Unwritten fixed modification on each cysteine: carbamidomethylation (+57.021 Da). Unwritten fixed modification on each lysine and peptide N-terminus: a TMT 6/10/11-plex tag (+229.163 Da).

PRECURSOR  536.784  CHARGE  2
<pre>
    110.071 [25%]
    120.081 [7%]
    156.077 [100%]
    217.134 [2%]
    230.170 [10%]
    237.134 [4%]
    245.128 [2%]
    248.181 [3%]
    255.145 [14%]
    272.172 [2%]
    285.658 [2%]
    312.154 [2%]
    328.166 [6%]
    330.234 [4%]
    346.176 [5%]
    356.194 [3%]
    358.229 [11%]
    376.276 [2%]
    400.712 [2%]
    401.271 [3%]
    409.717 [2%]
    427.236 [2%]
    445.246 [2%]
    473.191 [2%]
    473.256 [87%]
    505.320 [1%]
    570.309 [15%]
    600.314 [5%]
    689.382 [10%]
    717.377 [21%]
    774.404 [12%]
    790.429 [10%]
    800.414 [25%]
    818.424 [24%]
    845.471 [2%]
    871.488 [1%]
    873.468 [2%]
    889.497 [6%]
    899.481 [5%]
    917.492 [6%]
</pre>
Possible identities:
* QDPFTVH - 99%
Calculated mass: 1071.5552 Da
Observed mass: 1071.553 Da
Peak labels: 110.071 [imm H]; 120.081 [imm F]; 156.077 [y1]; 217.134 [internal-PF-CO]; 230.170 [tag ion]; 237.134 [y2-H2O]; 245.128 [internal-PF]; 255.145 [y2]; 328.166 [internal-PFT-H2O]; 330.234 [a1]; 346.176 [internal-PFT]; 356.194 [y3]; 358.229 [b1]; 445.246 [internal-PFTV]; 473.256 [b2]; 570.309 [b3]; 600.314 [y5]; 689.382 [a4]; 717.377 [b4]; 790.429 [a5]; 800.414 [b5-H2O]; 818.424 [b5]; 889.497 [a6]; 899.481 [b6-H2O]; 917.492 [b6]

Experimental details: Species listed for the study: Homo sapiens and Mus musculus. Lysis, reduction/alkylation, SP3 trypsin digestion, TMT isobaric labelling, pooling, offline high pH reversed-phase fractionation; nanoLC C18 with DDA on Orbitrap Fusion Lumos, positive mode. Recorded for this sample: method: TMT isobaric labelling, high pH reversed-phase fractionation, nanoLC-MS/MS DDA; fraction: fraction 7. The sample was digested using trypsin. Tandem mass spectra were obtained by HCD.